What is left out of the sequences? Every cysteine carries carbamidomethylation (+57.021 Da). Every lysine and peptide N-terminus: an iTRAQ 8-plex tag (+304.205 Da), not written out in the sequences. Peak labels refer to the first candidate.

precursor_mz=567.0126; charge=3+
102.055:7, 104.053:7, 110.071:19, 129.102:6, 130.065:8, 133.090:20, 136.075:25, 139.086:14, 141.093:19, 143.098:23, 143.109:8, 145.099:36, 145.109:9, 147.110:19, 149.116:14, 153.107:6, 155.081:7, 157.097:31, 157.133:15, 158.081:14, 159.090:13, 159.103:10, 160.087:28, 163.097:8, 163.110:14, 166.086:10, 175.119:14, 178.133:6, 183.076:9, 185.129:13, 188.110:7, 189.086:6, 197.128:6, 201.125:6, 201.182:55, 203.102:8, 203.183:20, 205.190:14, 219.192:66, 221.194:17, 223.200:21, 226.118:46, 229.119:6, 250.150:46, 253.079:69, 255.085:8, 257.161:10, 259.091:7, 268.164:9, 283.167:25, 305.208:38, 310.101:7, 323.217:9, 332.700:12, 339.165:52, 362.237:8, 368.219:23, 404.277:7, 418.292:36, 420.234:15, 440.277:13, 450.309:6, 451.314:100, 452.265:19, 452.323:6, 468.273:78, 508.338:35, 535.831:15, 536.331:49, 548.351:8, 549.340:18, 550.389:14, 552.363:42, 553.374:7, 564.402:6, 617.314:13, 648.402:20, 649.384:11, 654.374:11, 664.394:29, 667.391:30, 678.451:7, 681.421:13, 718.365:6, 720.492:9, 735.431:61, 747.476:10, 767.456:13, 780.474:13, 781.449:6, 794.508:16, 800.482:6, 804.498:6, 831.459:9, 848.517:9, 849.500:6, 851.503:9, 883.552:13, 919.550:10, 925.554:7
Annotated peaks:
  451.314 y1
  468.273 b1
  735.431 b4
  552.363 y2
  667.391 y3
  664.394 b3
  136.075 immonium Y
  440.277 a1
  780.474 y4
  649.384 y3-H2O
  919.550 b6
  848.517 b5
  268.164 internal PVA
  851.503 y5
Matches:
#1 YPVAIALDTK (confidence 0.99)
Mods: only the fixed ones | Theoretical neutral mass: 1698.0177 Da | Precursor mass error: -1.0 ppm | Matched intensity: 24% | Backbone bonds with an ion: 8 of 9 | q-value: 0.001 | Neutral mass: 1698.016 Da | Specificity: one end was not made by the enzyme

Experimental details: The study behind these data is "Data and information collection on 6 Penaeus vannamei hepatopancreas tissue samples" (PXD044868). The sample derives from Penaeus vannamei. Conditions of this sample: material: hepatopancreas; treatment: white spot syndrome virus infection; time: 12 h post infection. Digestion: trypsin. The peptides were measured on Q Exactive HF.